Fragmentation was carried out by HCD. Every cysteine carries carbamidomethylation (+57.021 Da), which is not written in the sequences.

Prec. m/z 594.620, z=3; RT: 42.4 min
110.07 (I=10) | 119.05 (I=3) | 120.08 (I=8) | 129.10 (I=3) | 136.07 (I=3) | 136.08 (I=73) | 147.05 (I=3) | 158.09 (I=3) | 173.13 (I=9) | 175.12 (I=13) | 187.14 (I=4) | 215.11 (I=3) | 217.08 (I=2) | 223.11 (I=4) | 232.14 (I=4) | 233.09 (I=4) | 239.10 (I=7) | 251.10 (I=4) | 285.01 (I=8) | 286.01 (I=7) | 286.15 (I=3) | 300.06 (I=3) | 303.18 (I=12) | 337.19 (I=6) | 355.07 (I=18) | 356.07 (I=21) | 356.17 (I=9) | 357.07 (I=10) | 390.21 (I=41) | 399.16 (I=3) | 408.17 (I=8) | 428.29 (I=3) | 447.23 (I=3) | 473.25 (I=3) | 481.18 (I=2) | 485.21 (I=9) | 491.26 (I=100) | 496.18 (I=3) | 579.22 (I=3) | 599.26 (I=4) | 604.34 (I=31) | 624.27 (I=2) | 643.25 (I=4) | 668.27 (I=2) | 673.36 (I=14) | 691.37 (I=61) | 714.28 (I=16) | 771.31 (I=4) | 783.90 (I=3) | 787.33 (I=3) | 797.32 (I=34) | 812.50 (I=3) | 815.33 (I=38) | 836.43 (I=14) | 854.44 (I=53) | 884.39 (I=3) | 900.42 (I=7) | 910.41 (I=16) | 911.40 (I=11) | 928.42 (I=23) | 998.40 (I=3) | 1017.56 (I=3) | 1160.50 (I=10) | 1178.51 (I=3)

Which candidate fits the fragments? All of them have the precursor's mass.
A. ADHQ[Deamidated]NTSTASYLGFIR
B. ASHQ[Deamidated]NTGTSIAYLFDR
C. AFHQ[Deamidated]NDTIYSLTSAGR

(C)

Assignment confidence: very likely, 90%
Other candidates: AFHQN[Deamidated]DTIYSLTSAGR - long shot, 5%
Fragment assignments (best match): 491.26 is y5 | 136.08 is imm Y | 691.37 is y7 | 854.44 is y8 | 390.21 is y4 | 815.33 is b7 | 797.32 is b7-H2O | 604.34 is y6 | 928.42 is b8 | 910.41 is b8-H2O | 714.28 is b6 | 836.43 is y8-H2O | 673.36 is y7-H2O | 175.12 is y1 | 303.18 is y3 | 911.40 is b8-NH3 | 110.07 is imm H | 1160.50 is b10-H2O | 356.17 is b3 | 485.21 is b4 | 120.08 is imm F | 408.17 is b7²⁺ | 900.42 is a8 | 337.19 is y7-H2O²⁺ | 223.11 is int. YS-CO | 233.09 is int. YS-H2O | 251.10 is int. YS | 599.26 is b5 | 232.14 is y2 | 496.18 is int. HQ[Deamidated]ND | 215.11 is y2-NH3 | 158.09 is y1-NH3 | 473.25 is y5-H2O | 286.15 is y3-NH3 | 399.16 is b7-H2O²⁺ | 1178.51 is b10 | 217.08 is int. DT